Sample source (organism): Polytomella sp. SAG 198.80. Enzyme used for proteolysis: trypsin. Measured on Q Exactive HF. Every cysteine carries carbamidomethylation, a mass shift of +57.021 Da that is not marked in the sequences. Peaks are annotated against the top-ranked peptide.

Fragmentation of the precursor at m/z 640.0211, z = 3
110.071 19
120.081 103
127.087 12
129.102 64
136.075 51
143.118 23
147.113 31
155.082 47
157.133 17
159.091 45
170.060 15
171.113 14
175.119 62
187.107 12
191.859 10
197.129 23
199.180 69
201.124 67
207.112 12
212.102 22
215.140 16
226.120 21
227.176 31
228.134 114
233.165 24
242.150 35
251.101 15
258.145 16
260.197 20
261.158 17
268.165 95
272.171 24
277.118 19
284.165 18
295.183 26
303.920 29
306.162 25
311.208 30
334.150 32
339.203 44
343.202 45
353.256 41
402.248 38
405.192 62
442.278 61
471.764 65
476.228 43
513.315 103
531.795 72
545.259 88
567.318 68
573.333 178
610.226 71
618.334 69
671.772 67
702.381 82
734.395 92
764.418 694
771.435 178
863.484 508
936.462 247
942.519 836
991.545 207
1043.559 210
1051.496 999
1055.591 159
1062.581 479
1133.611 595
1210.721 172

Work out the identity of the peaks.
mz,ion
175.119,y1 +R
272.171,y2 +P
442.278,y4 +VA
513.315,y5 +A
764.418,y8 +GGH
863.484,y9 +V
991.545,y10 +Q
1062.581,y11 +A
531.795,y11++
1133.611,y12 +A
567.318,y12++
268.165,b3 +LPG
127.087,int(PG-CO)
143.118,int(GI-CO)
155.082,int(PG)
171.113,int(GI)
228.134,int(QV)
242.150,int(GIA)
339.203,int(PGIA)
405.192,int(AFW)
476.228,int(AFWA)
110.071,immonium H
120.081,immonium F
159.091,immonium W

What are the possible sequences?
1. LPGIAFWAAQVGGHAVAPR (0.98)

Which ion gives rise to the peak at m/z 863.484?
m/z 863.484 is assigned as y9, that is, the last 9 residues (VGGHAVAPR), charge 1+.

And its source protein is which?
Uncharacterized protein (PPAR00522_LOCUS15370, A0A7S0YIJ2, Polytomella parva), residues 26 to 44.